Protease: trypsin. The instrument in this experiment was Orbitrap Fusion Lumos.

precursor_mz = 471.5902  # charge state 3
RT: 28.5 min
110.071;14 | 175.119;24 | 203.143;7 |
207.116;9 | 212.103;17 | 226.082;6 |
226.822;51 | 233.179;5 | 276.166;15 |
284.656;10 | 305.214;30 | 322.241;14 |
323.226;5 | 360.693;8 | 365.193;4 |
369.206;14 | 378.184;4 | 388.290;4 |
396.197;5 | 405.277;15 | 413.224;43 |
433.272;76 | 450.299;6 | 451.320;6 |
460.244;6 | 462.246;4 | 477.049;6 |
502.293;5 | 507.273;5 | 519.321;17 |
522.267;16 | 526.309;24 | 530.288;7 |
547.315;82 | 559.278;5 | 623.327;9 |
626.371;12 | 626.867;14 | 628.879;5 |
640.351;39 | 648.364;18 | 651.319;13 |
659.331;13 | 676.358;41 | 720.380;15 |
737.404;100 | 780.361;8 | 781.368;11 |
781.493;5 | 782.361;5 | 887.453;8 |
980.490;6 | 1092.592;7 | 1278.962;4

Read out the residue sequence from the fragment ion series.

The neutral mass is 1411.749 Da for the 3+ precursor at m/z 471.5902.

Reading the y ions from the C-terminus, with water plus a proton (19.018) as the start:
y1 175.119: +156.101 = R
y2 276.166: +101.047 = T
y3 413.224: +137.058 = H
y4 526.309: +113.085 = L/I
y5 640.351: +114.042 = N
y6 737.404: +97.053 = P
y8 980.490: +243.086 = possibly D + Q, or E + N, or G + W
Last y ion to whole peptide (MH+): 432.27 = Q with the terminal +304.21

The b series is read from the N-terminus and starts from a proton (1.007):
b1 433.272: +432.265 = Q with the terminal +304.21
b2 547.315: +114.043 = N
b3 676.358: +129.043 = E
b5 887.453: +211.095 = possibly N + P

Peptide: (tmtpro)-QNEPNIHTR | calculated mass: 1411.749 Da. The ladders do not distinguish L from I.

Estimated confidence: 99%
Fragment ions:
110.071  imm(H)
175.119  y1
207.116  y3^2+
212.103  int(PN)
276.166  y2
305.214  intact tag
360.693  y6-NH3^2+
365.193  int(NIH)
369.206  y6^2+
396.197  y3-NH3
405.277  a1
413.224  y3
433.272  b1
462.246  int(PNIH)
519.321  a2
526.309  y4
530.288  b2-NH3
547.315  b2
623.327  y5-NH3
640.351  y5
648.364  a3
659.331  b3-NH3
676.358  b3
720.380  y6-NH3
737.404  y6
887.453  b5
980.490  y8